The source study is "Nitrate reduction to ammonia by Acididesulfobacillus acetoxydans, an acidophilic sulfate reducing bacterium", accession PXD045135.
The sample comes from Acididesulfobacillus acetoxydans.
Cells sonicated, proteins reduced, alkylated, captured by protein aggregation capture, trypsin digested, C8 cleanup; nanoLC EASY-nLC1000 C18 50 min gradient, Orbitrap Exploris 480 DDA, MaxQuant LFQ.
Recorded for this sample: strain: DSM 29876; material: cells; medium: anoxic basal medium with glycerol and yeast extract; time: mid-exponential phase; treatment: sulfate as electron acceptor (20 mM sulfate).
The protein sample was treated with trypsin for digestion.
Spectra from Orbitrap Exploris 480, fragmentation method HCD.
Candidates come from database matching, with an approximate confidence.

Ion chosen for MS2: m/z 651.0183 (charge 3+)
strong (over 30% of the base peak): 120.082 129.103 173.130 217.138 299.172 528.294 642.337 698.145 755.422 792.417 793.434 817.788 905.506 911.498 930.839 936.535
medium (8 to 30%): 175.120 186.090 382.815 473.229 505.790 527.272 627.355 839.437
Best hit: ANLLEEIQEGVINGQAPR
Conf.: fairly high
PTMs: none
Chemical formula: C83H139N25O29
Calculated monoisotopic mass: 1950.0171 Da
Matched intensity: 35%
Backbone bonds with an ion: 7 of 17
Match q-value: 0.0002
Neutral mass: 1950.033 Da
Order not shown by the fragments: A1-N2, L4-Q8, E9-V11, G14-P17
Ion assignments: {"y6": 642.34, "y7": 755.42, "y5": 528.29, "b3": 299.17, "b8": 911.50, "b2": 186.09, "y1": 175.12}